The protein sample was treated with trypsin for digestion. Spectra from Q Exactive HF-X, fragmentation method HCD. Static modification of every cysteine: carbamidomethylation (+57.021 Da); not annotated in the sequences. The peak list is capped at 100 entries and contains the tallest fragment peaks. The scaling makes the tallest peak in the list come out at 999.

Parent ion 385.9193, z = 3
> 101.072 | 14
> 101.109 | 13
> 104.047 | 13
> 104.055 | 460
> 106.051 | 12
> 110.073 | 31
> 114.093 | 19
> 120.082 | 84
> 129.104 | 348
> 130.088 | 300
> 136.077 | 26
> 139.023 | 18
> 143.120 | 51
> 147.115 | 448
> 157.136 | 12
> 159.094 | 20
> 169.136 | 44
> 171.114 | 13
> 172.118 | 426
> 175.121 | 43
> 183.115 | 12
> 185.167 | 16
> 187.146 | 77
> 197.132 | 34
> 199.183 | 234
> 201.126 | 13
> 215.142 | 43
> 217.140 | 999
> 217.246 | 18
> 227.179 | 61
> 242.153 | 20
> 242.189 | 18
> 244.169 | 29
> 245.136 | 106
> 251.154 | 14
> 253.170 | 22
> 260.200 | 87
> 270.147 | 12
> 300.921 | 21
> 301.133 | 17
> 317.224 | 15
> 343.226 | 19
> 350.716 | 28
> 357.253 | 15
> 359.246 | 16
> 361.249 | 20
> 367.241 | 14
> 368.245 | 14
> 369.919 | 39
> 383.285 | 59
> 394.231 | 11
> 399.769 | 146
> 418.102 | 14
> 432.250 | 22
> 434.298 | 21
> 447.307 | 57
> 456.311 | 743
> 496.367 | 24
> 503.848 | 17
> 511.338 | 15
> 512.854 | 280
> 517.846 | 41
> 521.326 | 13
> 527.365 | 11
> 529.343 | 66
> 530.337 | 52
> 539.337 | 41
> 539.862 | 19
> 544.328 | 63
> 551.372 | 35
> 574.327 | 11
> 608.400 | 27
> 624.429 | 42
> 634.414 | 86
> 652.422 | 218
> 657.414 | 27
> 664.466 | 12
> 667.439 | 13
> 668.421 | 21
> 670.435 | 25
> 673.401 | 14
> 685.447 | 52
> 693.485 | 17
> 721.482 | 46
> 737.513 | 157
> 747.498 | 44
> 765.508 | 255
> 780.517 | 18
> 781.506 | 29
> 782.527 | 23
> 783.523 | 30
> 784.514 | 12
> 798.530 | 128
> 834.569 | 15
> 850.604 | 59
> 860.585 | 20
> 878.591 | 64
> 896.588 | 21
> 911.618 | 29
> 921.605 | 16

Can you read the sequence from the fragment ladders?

Precursor neutral mass is 1154.736 Da (m/z 385.9193, charge state 3+).

From the C-terminus, the y series, with water plus one proton (19.018) as its origin:
y1 147.115: +128.097 = K
y2 260.200: +113.085 = L/I
y3 361.249: +101.049 = T
y5 529.343: +168.094 = a gap (could be A + P, in either order)
y6 685.447: +156.104 = R
y7 798.530: +113.083 = L/I
y8 911.618: +113.088 = L/I
The gap from the last y ion to the whole peptide (MH+) is 244.13, which corresponds to a gap (could be F + P, or L/I + M, in either order)

From these steps alone: [244.13]LLR[168.094]TLK. Each L may be isoleucine.

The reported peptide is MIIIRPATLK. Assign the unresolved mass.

MI weighs 244.125, for the gap of 244.13.
PA weighs 168.090, for the gap of 168.094.
The peptide's calculated mass is 1154.721 Da.

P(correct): 0.99
Fragment matches:
- 101.11: imm. K
- 104.06: imm. M
- 129.10: y1-H2O
- 130.09: y1-NH3
- 147.12: y1
- 187.15: TL-CO internal
- 197.13: TL-H2O internal
- 199.18: II-CO internal
- 215.14: TL internal
- 217.14: a2
- 227.18: II internal
- 242.19: y2-H2O
- 245.14: b2
- 260.20: y2
- 270.15: PAT internal
- 343.23: y6^2
- 361.25: y3
- 383.29: IIR internal
- 399.77: y7^2
- 447.31: y8-H2O^2
- 456.31: y8^2
- 496.37: IIIR internal
- 503.85: y9-H2O^2
- 512.85: y9^2
- 529.34: y5
- 667.44: y6-H2O
- 668.42: y6-NH3
- 685.45: y6
- 780.52: y7-H2O
- 781.51: y7-NH3
- 798.53: y7
- 911.62: y8